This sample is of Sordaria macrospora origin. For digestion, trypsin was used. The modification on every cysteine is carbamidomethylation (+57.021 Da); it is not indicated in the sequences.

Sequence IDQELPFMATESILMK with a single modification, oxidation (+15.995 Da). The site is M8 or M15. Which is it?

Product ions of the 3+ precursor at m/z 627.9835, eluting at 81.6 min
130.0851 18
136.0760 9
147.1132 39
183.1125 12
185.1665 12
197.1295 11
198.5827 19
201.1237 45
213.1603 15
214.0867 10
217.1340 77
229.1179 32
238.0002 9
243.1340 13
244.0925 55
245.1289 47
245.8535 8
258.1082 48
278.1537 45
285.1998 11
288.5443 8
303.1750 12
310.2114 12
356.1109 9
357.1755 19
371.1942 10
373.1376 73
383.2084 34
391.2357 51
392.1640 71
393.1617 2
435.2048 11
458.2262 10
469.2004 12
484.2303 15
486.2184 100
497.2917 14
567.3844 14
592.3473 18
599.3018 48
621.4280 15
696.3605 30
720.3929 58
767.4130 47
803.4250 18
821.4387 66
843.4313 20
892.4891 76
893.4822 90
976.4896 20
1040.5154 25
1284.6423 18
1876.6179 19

Compatible with y6 at 720.3929, y7 at 821.4387 and y8 at 892.4891: M8. Not compatible: M15. IDQELPFM[Oxidation]ATESILMK, modified at M8.

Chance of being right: 99%
Identified fragments: {"y1-17": 130.0851, "y1": 147.1132, "a2": 201.1237, "internal PF-28": 217.1340, "b2": 229.1179, "internal EL": 243.1340, "internal DQ": 244.0925, "internal PF": 245.1289, "internal QE": 258.1082, "y2": 278.1537, "b3": 357.1755, "internal QEL": 371.1942, "internal DQE": 373.1376, "y3": 391.2357, "internal PFM[Oxidation]": 392.1640, "a4": 458.2262, "b4-17": 469.2004, "b4": 486.2184, "b5": 599.3018, "b6": 696.3605, "y6": 720.3929, "y7-18": 803.4250, "y7": 821.4387, "b7": 843.4313, "y8": 892.4891}